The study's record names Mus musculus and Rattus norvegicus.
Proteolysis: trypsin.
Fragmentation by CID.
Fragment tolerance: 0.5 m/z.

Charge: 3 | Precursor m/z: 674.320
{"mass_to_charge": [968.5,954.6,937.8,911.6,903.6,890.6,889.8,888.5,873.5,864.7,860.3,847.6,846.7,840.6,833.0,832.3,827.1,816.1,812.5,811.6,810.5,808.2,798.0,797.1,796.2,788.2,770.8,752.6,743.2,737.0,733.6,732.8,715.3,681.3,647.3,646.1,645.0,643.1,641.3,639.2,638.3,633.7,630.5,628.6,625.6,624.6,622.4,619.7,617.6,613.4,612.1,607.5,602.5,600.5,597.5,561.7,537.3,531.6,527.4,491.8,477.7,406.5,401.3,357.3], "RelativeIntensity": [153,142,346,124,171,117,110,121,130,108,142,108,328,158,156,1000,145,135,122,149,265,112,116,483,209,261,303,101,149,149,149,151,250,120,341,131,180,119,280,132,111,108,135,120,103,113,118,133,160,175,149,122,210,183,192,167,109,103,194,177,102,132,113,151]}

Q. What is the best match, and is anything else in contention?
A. RNDDVDPVAASAEYELEK
ID confidence: 99%
Could also be: -

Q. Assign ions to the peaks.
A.
  491.8 b9^2+
  527.4 b10^2+
  681.3 y5
  715.3 b6
  810.5 y6
  811.6 y6 M+1
  873.5 b16^2+
  911.6 b8
  937.8 b17^2+
  968.5 y8